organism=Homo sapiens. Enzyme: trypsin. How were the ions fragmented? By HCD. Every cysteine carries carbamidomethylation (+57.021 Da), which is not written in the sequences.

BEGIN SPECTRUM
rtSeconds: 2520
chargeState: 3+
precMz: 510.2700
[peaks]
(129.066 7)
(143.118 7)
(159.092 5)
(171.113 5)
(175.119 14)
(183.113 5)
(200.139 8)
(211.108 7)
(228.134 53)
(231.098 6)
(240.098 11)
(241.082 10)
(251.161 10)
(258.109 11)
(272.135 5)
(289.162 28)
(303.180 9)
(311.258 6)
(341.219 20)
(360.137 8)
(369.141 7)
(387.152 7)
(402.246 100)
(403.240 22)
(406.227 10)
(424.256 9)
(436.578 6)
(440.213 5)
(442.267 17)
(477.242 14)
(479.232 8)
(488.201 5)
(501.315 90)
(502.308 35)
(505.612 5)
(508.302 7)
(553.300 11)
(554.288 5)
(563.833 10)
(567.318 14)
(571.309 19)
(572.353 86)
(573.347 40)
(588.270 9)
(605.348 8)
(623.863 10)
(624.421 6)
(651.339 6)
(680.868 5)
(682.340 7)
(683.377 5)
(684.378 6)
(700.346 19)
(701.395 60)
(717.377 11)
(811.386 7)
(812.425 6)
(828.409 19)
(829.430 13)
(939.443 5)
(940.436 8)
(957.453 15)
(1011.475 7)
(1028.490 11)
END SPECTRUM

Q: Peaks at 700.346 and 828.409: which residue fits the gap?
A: The match is glutamine (Q): gap 128.063, residue mass 128.059.

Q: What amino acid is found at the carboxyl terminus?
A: Arginine, i.e. R.

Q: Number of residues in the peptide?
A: Length: 13 residues.

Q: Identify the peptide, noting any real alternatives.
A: LNITEEQQ[+0.9840]AVLNR 99%

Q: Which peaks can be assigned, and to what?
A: {"y1 +R": 175.12, "y2 +N": 289.16, "y3 +L": 402.25, "y4 +V": 501.32, "y4++": 251.16, "y5 +A": 572.35, "y6 +Q[+0.9840]": 701.40, "y11++": 651.34, "b2 +LN": 228.13, "b3 +I": 341.22, "b4 +T": 442.27, "b5 +E": 571.31, "b6 +E": 700.35, "b7 +Q": 828.41, "b8 +Q[+0.9840]": 957.45, "b9 +A": 1028.49, "y2-NH3": 272.14, "y7-NH3": 812.43, "b2-NH3": 211.11, "b4-H2O": 424.26, "b5-H2O": 553.30, "b5-NH3": 554.29, "b6-H2O": 682.34, "b7-NH3": 811.39, "b8-H2O": 939.44, "b8-NH3": 940.44, "a2": 200.14, "internal AV-CO": 143.12, "internal AV": 171.11, "internal TE": 231.10, "internal EQ-H2O": 240.10, "internal EQ": 258.11, "internal EEQ-H2O": 369.14, "internal EEQ": 387.15, "internal TEEQ": 488.20}

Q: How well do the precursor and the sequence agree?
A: Since the calculated m/z is 510.2704, the error works out to -0.7 ppm.

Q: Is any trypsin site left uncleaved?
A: None.

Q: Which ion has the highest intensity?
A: That's y3 at m/z 402.246, in other words the last 3 residues (LNR), charge 1+.

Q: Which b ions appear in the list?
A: b2, b3, b4, b5, b6, b7, b8 and b9.